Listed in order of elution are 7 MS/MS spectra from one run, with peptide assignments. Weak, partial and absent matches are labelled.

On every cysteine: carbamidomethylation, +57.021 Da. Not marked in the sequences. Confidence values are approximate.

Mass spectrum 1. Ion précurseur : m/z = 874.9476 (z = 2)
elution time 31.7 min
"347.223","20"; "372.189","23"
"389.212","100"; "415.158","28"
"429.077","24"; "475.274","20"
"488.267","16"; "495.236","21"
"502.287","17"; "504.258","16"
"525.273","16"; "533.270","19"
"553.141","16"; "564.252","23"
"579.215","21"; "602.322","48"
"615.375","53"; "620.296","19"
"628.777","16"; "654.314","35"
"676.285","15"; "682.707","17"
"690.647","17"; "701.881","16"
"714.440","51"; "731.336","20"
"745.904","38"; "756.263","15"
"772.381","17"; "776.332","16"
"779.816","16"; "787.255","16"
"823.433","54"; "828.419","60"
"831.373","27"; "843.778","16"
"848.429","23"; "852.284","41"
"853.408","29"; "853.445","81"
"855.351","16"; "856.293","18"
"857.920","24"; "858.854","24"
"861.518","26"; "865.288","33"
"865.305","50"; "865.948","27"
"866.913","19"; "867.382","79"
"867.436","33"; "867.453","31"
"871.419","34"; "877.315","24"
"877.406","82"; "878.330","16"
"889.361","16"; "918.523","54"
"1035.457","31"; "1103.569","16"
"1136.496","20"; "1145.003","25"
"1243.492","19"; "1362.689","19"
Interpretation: VCAQSNK[Carbamyl]GFVIINQK
Confidence in the match: very weak
Peak assignments:
"347.223","20" <unassigned>; "372.189","23" <y3-NH3>
"389.212","100" <y3>; "415.158","28" <unassigned>
"429.077","24" <unassigned>; "475.274","20" <unassigned>
"488.267","16" <unassigned>; "495.236","21" <unassigned>
"502.287","17" <y4>; "504.258","16" <unassigned>
"525.273","16" <unassigned>; "533.270","19" <unassigned>
"553.141","16" <unassigned>; "564.252","23" <unassigned>
"579.215","21" <unassigned>; "602.322","48" <unassigned>
"615.375","53" <y5>; "620.296","19" <unassigned>
"628.777","16" <unassigned>; "654.314","35" <unassigned>
"676.285","15" <unassigned>; "682.707","17" <unassigned>
"690.647","17" <unassigned>; "701.881","16" <unassigned>
"714.440","51" <y6>; "731.336","20" <unassigned>
"745.904","38" <unassigned>; "756.263","15" <unassigned>
"772.381","17" <unassigned>; "776.332","16" <unassigned>
"779.816","16" <unassigned>; "787.255","16" <unassigned>
"823.433","54" <unassigned>; "828.419","60" <unassigned>
"831.373","27" <b7>; "843.778","16" <unassigned>
"848.429","23" <unassigned>; "852.284","41" <unassigned>
"853.408","29" <unassigned>; "853.445","81" <unassigned>
"855.351","16" <unassigned>; "856.293","18" <unassigned>
"857.920","24" <unassigned>; "858.854","24" <unassigned>
"861.518","26" <y7>; "865.288","33" <unassigned>
"865.305","50" <unassigned>; "865.948","27" <p-H2O++>
"866.913","19" <unassigned>; "867.382","79" <unassigned>
"867.436","33" <unassigned>; "867.453","31" <unassigned>
"871.419","34" <unassigned>; "877.315","24" <unassigned>
"877.406","82" <unassigned>; "878.330","16" <unassigned>
"889.361","16" <unassigned>; "918.523","54" <y8>
"1035.457","31" <b9>; "1103.569","16" <unassigned>
"1136.496","20" <unassigned>; "1145.003","25" <unassigned>
"1243.492","19" <unassigned>; "1362.689","19" <unassigned>

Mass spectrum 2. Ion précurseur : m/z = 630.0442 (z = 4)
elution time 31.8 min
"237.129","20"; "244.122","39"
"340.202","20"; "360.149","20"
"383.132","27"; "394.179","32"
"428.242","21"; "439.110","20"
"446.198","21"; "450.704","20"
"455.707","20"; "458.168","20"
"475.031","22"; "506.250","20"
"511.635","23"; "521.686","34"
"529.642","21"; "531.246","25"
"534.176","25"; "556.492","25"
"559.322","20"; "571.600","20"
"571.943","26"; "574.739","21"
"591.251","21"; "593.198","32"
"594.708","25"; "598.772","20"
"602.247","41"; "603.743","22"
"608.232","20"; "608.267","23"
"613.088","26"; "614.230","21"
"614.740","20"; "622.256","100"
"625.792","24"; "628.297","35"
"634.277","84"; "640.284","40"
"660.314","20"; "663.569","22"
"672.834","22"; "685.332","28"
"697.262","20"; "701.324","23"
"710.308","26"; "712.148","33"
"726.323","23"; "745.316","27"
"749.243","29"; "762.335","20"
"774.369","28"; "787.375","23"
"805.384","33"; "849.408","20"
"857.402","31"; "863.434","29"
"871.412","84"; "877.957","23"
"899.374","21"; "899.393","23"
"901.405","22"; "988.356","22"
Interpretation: no reliable match

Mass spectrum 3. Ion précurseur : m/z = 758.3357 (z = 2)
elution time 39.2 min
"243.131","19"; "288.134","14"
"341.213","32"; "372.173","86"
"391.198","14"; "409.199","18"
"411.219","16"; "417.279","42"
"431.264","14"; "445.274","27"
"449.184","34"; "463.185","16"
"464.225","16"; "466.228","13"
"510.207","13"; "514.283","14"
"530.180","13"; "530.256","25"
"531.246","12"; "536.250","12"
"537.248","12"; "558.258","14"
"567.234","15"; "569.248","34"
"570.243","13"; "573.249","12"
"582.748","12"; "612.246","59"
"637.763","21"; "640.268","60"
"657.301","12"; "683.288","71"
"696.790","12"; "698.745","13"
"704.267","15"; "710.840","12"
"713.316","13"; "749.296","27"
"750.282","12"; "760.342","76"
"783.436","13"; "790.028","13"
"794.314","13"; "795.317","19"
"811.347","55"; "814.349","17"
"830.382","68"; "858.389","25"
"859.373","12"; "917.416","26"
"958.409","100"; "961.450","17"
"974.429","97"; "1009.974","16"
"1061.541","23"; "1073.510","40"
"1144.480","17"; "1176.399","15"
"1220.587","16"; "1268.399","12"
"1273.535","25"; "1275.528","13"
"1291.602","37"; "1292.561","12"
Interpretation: LEEWFQNCYAR
Confidence in the match: very strong
Peak assignments:
"243.131","19" <b2>; "288.134","14" <unassigned>
"341.213","32" <unassigned>; "372.173","86" <b3>
"391.198","14" <unassigned>; "409.199","18" <unassigned>
"411.219","16" <unassigned>; "417.279","42" <unassigned>
"431.264","14" <unassigned>; "445.274","27" <unassigned>
"449.184","34" <unassigned>; "463.185","16" <unassigned>
"464.225","16" <unassigned>; "466.228","13" <unassigned>
"510.207","13" <unassigned>; "514.283","14" <unassigned>
"530.180","13" <unassigned>; "530.256","25" <a4>
"531.246","12" <unassigned>; "536.250","12" <unassigned>
"537.248","12" <unassigned>; "558.258","14" <b4>
"567.234","15" <unassigned>; "569.248","34" <y4>
"570.243","13" <unassigned>; "573.249","12" <unassigned>
"582.748","12" <unassigned>; "612.246","59" <unassigned>
"637.763","21" <unassigned>; "640.268","60" <unassigned>
"657.301","12" <unassigned>; "683.288","71" <y5>
"696.790","12" <unassigned>; "698.745","13" <unassigned>
"704.267","15" <unassigned>; "710.840","12" <unassigned>
"713.316","13" <unassigned>; "749.296","27" <unassigned>
"750.282","12" <unassigned>; "760.342","76" <unassigned>
"783.436","13" <unassigned>; "790.028","13" <unassigned>
"794.314","13" <y6-NH3>; "795.317","19" <unassigned>
"811.347","55" <y6>; "814.349","17" <unassigned>
"830.382","68" <unassigned>; "858.389","25" <unassigned>
"859.373","12" <unassigned>; "917.416","26" <unassigned>
"958.409","100" <y7>; "961.450","17" <unassigned>
"974.429","97" <unassigned>; "1009.974","16" <unassigned>
"1061.541","23" <unassigned>; "1073.510","40" <unassigned>
"1144.480","17" <y8>; "1176.399","15" <unassigned>
"1220.587","16" <unassigned>; "1268.399","12" <unassigned>
"1273.535","25" <y9>; "1275.528","13" <unassigned>
"1291.602","37" <unassigned>; "1292.561","12" <unassigned>

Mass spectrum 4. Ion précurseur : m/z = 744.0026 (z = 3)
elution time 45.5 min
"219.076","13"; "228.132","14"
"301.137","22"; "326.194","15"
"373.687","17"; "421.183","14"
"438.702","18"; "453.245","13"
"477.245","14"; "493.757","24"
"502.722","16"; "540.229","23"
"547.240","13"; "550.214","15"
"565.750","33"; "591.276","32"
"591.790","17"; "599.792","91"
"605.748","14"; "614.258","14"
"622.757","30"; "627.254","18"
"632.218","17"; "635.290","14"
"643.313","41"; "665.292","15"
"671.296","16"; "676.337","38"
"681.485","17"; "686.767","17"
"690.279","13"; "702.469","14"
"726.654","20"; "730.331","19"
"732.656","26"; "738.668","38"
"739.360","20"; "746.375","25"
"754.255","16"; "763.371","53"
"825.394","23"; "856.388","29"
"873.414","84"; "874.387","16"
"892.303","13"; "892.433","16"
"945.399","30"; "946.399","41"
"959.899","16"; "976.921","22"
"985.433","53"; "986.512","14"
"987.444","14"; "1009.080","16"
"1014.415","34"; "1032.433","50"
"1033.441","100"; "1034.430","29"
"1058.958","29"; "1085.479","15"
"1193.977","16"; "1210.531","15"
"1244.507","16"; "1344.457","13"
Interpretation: unassigned

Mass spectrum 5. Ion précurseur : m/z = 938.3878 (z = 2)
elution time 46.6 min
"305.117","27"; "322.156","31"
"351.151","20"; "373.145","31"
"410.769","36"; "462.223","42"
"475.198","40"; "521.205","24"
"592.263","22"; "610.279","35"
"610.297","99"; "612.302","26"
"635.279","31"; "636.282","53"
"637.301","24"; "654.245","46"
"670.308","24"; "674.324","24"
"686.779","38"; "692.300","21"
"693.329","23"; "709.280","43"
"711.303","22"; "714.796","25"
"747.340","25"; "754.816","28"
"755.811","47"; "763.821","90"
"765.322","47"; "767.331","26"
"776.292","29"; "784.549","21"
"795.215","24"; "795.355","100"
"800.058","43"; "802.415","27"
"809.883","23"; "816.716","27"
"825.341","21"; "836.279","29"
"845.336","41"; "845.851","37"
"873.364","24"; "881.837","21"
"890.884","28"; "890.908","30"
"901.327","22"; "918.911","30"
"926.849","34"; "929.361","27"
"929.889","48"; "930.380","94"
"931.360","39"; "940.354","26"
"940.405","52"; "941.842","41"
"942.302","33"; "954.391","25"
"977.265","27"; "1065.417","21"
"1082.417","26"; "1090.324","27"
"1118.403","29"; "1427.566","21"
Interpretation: WYVGEGMEEGEFSEAR
Confidence in the match: moderate
Peak assignments:
"305.117","27" <unassigned>; "322.156","31" <a2>
"351.151","20" <unassigned>; "373.145","31" <unassigned>
"410.769","36" <unassigned>; "462.223","42" <y4>
"475.198","40" <unassigned>; "521.205","24" <unassigned>
"592.263","22" <y5-NH3>; "610.279","35" <unassigned>
"610.297","99" <unassigned>; "612.302","26" <unassigned>
"635.279","31" <b5>; "636.282","53" <unassigned>
"637.301","24" <unassigned>; "654.245","46" <unassigned>
"670.308","24" <unassigned>; "674.324","24" <unassigned>
"686.779","38" <unassigned>; "692.300","21" <b6>
"693.329","23" <unassigned>; "709.280","43" <unassigned>
"711.303","22" <unassigned>; "714.796","25" <unassigned>
"747.340","25" <unassigned>; "754.816","28" <y14-H2O++>
"755.811","47" <unassigned>; "763.821","90" <y14++>
"765.322","47" <unassigned>; "767.331","26" <unassigned>
"776.292","29" <unassigned>; "784.549","21" <unassigned>
"795.215","24" <unassigned>; "795.355","100" <y7>
"800.058","43" <unassigned>; "802.415","27" <unassigned>
"809.883","23" <unassigned>; "816.716","27" <unassigned>
"825.341","21" <unassigned>; "836.279","29" <unassigned>
"845.336","41" <unassigned>; "845.851","37" <unassigned>
"873.364","24" <unassigned>; "881.837","21" <unassigned>
"890.884","28" <unassigned>; "890.908","30" <unassigned>
"901.327","22" <unassigned>; "918.911","30" <unassigned>
"926.849","34" <unassigned>; "929.361","27" <unassigned>
"929.889","48" <unassigned>; "930.380","94" <unassigned>
"931.360","39" <unassigned>; "940.354","26" <unassigned>
"940.405","52" <unassigned>; "941.842","41" <unassigned>
"942.302","33" <unassigned>; "954.391","25" <unassigned>
"977.265","27" <unassigned>; "1065.417","21" <unassigned>
"1082.417","26" <unassigned>; "1090.324","27" <unassigned>
"1118.403","29" <unassigned>; "1427.566","21" <y13>

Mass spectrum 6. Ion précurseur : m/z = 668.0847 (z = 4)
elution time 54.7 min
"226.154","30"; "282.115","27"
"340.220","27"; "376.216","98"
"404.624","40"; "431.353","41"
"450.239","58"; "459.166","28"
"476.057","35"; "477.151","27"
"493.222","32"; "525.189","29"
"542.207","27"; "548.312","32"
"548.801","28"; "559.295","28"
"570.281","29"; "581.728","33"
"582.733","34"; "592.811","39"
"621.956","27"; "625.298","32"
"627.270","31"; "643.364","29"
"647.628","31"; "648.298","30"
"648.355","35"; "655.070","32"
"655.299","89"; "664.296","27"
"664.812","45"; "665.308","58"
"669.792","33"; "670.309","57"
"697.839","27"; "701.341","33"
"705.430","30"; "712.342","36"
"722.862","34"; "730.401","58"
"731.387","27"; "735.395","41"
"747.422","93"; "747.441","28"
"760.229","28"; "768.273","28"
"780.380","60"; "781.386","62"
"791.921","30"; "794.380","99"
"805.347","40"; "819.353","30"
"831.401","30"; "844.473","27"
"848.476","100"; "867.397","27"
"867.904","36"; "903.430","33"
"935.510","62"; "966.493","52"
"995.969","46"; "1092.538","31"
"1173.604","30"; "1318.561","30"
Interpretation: LKGEMMDLQHGSLFFSTSK[Carbamyl]ITAGK
Confidence in the match: weak
Peak assignments:
"226.154","30" <unassigned>; "282.115","27" <internal HGS>
"340.220","27" <unassigned>; "376.216","98" <y4>
"404.624","40" <unassigned>; "431.353","41" <unassigned>
"450.239","58" <unassigned>; "459.166","28" <unassigned>
"476.057","35" <unassigned>; "477.151","27" <unassigned>
"493.222","32" <unassigned>; "525.189","29" <unassigned>
"542.207","27" <unassigned>; "548.312","32" <unassigned>
"548.801","28" <unassigned>; "559.295","28" <b5>
"570.281","29" <unassigned>; "581.728","33" <unassigned>
"582.733","34" <unassigned>; "592.811","39" <unassigned>
"621.956","27" <unassigned>; "625.298","32" <unassigned>
"627.270","31" <unassigned>; "643.364","29" <y6-NH3>
"647.628","31" <unassigned>; "648.298","30" <unassigned>
"648.355","35" <unassigned>; "655.070","32" <unassigned>
"655.299","89" <b12-H2O++>; "664.296","27" <b12++>
"664.812","45" <unassigned>; "665.308","58" <unassigned>
"669.792","33" <unassigned>; "670.309","57" <unassigned>
"697.839","27" <unassigned>; "701.341","33" <unassigned>
"705.430","30" <unassigned>; "712.342","36" <b13-NH3++>
"722.862","34" <unassigned>; "730.401","58" <y7-NH3>
"731.387","27" <unassigned>; "735.395","41" <y14-NH3++>
"747.422","93" <unassigned>; "747.441","28" <y7>
"760.229","28" <unassigned>; "768.273","28" <unassigned>
"780.380","60" <unassigned>; "781.386","62" <unassigned>
"791.921","30" <unassigned>; "794.380","99" <b14++>
"805.347","40" <b7>; "819.353","30" <unassigned>
"831.401","30" <unassigned>; "844.473","27" <unassigned>
"848.476","100" <y8>; "867.397","27" <unassigned>
"867.904","36" <b15++>; "903.430","33" <unassigned>
"935.510","62" <y9>; "966.493","52" <unassigned>
"995.969","46" <unassigned>; "1092.538","31" <unassigned>
"1173.604","30" <unassigned>; "1318.561","30" <unassigned>

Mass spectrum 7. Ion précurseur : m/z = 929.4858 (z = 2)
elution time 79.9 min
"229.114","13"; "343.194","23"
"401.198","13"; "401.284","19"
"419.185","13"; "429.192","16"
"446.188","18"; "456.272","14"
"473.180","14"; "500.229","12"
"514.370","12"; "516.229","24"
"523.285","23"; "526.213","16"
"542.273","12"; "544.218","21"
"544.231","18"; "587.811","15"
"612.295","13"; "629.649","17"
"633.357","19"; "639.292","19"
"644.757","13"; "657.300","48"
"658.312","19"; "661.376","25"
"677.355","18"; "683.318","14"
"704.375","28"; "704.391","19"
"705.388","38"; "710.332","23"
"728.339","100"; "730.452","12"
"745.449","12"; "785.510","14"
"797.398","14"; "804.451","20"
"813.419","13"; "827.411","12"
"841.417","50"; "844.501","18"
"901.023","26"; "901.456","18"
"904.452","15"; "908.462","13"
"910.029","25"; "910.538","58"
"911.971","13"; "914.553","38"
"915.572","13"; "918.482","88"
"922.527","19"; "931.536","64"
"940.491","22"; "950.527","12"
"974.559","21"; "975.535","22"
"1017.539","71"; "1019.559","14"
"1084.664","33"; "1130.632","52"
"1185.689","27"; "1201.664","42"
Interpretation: DLADELALVDVASDK[Carbamyl]LK
Confidence in the match: moderate
Competing matches: DLADELALVDVASDKLK[Carbamyl] - very weak
The peaks do not settle the modification site.
Peak assignments (first sequence):
"229.114","13" <b2>; "343.194","23" <unassigned>
"401.198","13" <unassigned>; "401.284","19" <unassigned>
"419.185","13" <unassigned>; "429.192","16" <internal LADE>
"446.188","18" <unassigned>; "456.272","14" <unassigned>
"473.180","14" <unassigned>; "500.229","12" <unassigned>
"514.370","12" <unassigned>; "516.229","24" <unassigned>
"523.285","23" <unassigned>; "526.213","16" <b5-H2O>
"542.273","12" <unassigned>; "544.218","21" <unassigned>
"544.231","18" <b5>; "587.811","15" <unassigned>
"612.295","13" <unassigned>; "629.649","17" <unassigned>
"633.357","19" <y5>; "639.292","19" <b6-H2O>
"644.757","13" <unassigned>; "657.300","48" <b6>
"658.312","19" <unassigned>; "661.376","25" <unassigned>
"677.355","18" <unassigned>; "683.318","14" <unassigned>
"704.375","28" <unassigned>; "704.391","19" <y6>
"705.388","38" <unassigned>; "710.332","23" <b7-H2O>
"728.339","100" <b7>; "730.452","12" <unassigned>
"745.449","12" <unassigned>; "785.510","14" <unassigned>
"797.398","14" <unassigned>; "804.451","20" <unassigned>
"813.419","13" <unassigned>; "827.411","12" <unassigned>
"841.417","50" <b8>; "844.501","18" <unassigned>
"901.023","26" <unassigned>; "901.456","18" <y8-NH3>
"904.452","15" <unassigned>; "908.462","13" <unassigned>
"910.029","25" <unassigned>; "910.538","58" <unassigned>
"911.971","13" <unassigned>; "914.553","38" <unassigned>
"915.572","13" <unassigned>; "918.482","88" <y8>
"922.527","19" <unassigned>; "931.536","64" <unassigned>
"940.491","22" <b9>; "950.527","12" <unassigned>
"974.559","21" <unassigned>; "975.535","22" <unassigned>
"1017.539","71" <y9>; "1019.559","14" <unassigned>
"1084.664","33" <unassigned>; "1130.632","52" <y10>
"1185.689","27" <unassigned>; "1201.664","42" <y11>

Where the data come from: Recorded for this sample: organism: Macaca fascicularis; material: sperm. The protease used was trypsin. Data were collected on timsTOF Pro.